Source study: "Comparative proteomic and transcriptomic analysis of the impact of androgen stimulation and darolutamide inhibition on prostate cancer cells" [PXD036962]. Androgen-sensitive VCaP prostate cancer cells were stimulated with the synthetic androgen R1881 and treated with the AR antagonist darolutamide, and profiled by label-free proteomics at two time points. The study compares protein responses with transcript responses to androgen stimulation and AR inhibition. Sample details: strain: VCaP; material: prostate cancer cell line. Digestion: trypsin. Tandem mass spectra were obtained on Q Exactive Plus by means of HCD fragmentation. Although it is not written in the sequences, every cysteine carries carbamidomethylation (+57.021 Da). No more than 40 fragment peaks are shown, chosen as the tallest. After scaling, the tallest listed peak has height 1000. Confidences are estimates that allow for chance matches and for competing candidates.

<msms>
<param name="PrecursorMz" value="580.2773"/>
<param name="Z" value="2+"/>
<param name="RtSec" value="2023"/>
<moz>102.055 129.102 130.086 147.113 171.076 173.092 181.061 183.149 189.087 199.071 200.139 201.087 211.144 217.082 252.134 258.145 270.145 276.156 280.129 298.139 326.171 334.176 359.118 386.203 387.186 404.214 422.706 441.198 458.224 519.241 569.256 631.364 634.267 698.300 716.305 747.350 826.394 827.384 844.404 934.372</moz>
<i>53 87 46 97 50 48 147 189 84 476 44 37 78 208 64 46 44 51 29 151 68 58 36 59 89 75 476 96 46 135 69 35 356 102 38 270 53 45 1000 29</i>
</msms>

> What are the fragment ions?
102.055 → a1
129.102 → y1-H2O
130.086 → y1-NH3
147.113 → y1
183.149 → internal PL-CO
189.087 → a2
199.071 → b2-H2O
211.144 → internal PL
217.082 → b2
258.145 → y2-H2O
276.156 → y2
298.139 → b3-H2O
326.171 → internal PLD
359.118 → internal DDQ
386.203 → y3-H2O
387.186 → y3-NH3
404.214 → y3
422.706 → y7++
441.198 → internal PLDD
519.241 → y4
569.256 → internal PLDDQ
634.267 → y5
698.300 → internal PLDDQE
747.350 → y6
826.394 → y7-H2O
827.384 → y7-NH3
844.404 → y7

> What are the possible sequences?
ESVPLDDQEK (prob. 0.99)

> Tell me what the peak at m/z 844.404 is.
Peak at m/z 844.404, assigned y7: the last 7 residues (PLDDQEK), charge 1+.

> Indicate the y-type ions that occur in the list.
y1, y2, y3, y4, y5, y6 and y7.